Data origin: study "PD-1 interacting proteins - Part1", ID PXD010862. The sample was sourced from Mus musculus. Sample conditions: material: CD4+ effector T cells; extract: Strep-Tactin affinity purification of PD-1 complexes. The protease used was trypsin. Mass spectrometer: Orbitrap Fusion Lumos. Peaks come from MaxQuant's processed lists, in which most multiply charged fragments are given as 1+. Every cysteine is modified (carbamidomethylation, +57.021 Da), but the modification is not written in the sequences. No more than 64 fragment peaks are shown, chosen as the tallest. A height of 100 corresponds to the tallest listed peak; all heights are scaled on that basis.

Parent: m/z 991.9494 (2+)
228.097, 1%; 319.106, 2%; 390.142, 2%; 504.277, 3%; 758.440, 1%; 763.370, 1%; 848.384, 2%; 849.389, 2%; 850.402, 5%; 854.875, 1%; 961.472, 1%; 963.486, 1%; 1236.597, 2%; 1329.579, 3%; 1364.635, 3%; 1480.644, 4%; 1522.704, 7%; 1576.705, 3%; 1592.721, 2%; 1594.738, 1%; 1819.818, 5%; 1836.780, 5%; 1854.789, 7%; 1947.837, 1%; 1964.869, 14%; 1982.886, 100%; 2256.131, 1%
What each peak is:
ion	m/z
y12	1480.644
y15	1819.818
b13	1576.705
b15	1836.780
prec	1982.886
Best candidate: YPIEHGIITNWDDMEK plus a sodium ion in place of a proton (+21.982 Da), site not determined
ID confidence: 40%
Neutral mass: 1981.884 Da